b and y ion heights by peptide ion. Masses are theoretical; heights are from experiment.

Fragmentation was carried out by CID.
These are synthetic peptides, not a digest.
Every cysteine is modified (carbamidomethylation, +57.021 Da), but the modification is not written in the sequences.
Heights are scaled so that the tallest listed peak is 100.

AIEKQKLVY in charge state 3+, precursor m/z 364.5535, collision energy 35
182.081	13	y_1
185.128	14	b_2
314.171	2	b_3
349.713	18	b_6^2
389.745	2	y_6^2
406.255	1	b_7^2
442.266	3	b_4
454.266	100	y_7^2
455.790	21	b_8^2
510.808	14	y_8^2
522.329	1	y_4

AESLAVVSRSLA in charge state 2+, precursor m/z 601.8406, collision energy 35
201.087	7	b_2
203.139	7	y_2
290.171	7	y_3
446.272	24	y_4
457.259	24	b_9^2
472.240	10	b_5
500.775	48	b_10^2
501.801	17	y_10^2
533.304	31	y_5
557.317	100	b_11^2
566.322	3	y_11^2
571.309	21	b_6
632.373	34	y_6
670.377	21	b_7
731.441	21	y_7
757.409	17	b_8
802.478	14	y_8
913.510	41	b_9
1000.542	66	b_10
1002.594	7	y_10

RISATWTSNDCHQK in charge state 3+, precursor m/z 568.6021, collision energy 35
265.158	1	b_5^2
270.192	2	b_2
275.171	9	y_2
286.634	13	y_4^2
344.148	7	y_5^2
357.224	3	b_3
358.198	4	b_6^2
401.169	11	y_6^2
408.722	10	b_7^2
412.230	7	y_3
428.262	10	b_4
444.685	21	y_7^2
452.238	3	b_8^2
495.209	32	y_8^2
509.259	2	b_9^2
529.309	52	b_5
572.261	3	y_4
588.249	7	y_9^2
638.772	3	y_10^2
674.291	2	y_11^2
687.288	42	y_5
715.389	100	b_6
717.807	8	y_12^2
774.349	7	y_13^2
779.347	37	b_13^2
801.331	28	y_6
816.436	19	b_7
888.363	43	y_7
903.468	8	b_8
989.411	16	y_8
1017.511	1	b_9
1132.538	6	b_10
1292.569	2	b_11